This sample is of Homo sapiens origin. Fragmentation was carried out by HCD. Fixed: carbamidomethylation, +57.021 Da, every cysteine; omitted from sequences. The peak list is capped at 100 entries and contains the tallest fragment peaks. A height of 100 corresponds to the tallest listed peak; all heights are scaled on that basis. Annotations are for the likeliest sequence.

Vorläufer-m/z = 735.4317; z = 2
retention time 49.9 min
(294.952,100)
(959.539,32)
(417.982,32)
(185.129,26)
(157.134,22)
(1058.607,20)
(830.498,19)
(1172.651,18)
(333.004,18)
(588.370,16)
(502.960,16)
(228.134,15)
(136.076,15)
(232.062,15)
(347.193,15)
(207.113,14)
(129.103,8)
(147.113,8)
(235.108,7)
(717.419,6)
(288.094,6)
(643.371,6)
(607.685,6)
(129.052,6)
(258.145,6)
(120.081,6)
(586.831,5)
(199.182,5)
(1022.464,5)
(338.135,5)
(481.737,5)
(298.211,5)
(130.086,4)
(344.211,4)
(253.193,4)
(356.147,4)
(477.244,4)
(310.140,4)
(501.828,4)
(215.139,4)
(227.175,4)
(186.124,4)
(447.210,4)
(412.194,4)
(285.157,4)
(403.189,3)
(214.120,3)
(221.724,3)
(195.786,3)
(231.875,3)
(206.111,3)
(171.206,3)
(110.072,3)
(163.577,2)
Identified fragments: y1 +K 147.113, y3 +AE 347.193, y5 +LK 588.370, y6 +E 717.419, y7 +L 830.498, y8 +E 959.539, y9 +V 1058.607, y10 +N 1172.651, y10^2 586.831, y11^2 +L 643.371, b2 +AL 185.129, b3 +L 298.211, y1-H2O 129.103, y1-NH3 130.086, y2-H2O 258.145, a2 157.134
Sequences that fit: {"ALLNVELELKAEK": "99%"}
Mods: none
Mass error: -0.8 ppm
Explained intensity: 39%
Backbone bonds with an ion: 9 of 12
Source protein: T-complex protein 1 subunit eta (CCT7, Q99832)
Species: Homo sapiens